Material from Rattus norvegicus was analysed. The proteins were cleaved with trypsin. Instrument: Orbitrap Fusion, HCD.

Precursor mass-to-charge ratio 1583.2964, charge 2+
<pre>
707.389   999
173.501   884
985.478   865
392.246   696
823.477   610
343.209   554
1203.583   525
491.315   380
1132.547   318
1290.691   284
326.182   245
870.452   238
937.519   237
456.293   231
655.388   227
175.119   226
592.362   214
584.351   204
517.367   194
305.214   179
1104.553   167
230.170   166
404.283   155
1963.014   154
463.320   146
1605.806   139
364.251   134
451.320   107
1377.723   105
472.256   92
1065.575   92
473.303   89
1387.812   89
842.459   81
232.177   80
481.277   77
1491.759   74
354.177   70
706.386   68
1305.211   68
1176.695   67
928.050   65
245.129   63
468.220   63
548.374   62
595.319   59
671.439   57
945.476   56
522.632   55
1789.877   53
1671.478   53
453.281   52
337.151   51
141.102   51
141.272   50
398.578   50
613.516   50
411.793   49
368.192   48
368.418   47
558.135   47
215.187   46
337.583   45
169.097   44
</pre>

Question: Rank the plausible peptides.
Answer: [TMTpro]-SVTDYDFAPFLNNSPQQNPAAQLPAR
Posterior probability: 0.99

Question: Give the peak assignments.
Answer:
internal-AP-28 141.10
internal-AP 169.10
y1 175.12
internal-PF 245.13
tag ion 305.21
y3-17 326.18
y3 343.21
internal-PQQ 354.18
a1 364.25
internal-PAAQ 368.19
b1 392.25
y4 456.29
a2 463.32
internal-PQQN 468.22
internal-PFLN 472.26
b2-18 473.30
internal-PAAQL 481.28
b2 491.32
y5 584.35
b3 592.36
y6 655.39
b4 707.39
y8 823.48
a5 842.46
b5 870.45
y9 937.52
b6 985.48
y10 1065.58
a7 1104.55
b7 1132.55
b8 1203.58
y12 1290.69
y13 1377.72
y14 1491.76
y15 1605.81
y18 1963.01

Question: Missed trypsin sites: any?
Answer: No site was missed.